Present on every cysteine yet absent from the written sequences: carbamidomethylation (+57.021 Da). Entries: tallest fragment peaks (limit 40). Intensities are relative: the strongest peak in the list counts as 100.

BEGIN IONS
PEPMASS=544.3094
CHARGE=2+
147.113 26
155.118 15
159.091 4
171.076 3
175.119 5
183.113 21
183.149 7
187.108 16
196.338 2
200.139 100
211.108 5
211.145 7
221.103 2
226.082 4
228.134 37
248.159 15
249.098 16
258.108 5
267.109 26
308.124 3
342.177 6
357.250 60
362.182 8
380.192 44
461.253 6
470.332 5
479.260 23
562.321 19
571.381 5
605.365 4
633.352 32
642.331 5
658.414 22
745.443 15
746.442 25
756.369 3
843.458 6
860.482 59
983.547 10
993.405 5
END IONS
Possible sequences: {"NLNLASNLTK": 0.99}
Precursor error: +0.8 ppm; Organism: Caenorhabditis elegans; Stretches of unproven order: N1-L2, S6-L8
Ions assigned: 147.113 -> y1 | 248.159 -> y2 | 562.321 -> y5 | 633.352 -> y6 | 746.442 -> y7 | 860.482 -> y8 | 228.134 -> b2 | 342.177 -> b3 | 843.458 -> y8-NH3 | 211.108 -> b2-NH3 | 200.139 -> a2

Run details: The analysed material came from Caenorhabditis elegans. The sample: material: whole worm lysate, RNA bait pulldown; time: gravid adult; medium: NGM plates with E. coli HB101. Proteins were subjected to digestion with trypsin. The instrument used was Q Exactive. The software merged each recognised isotope cluster into one peak at charge 1.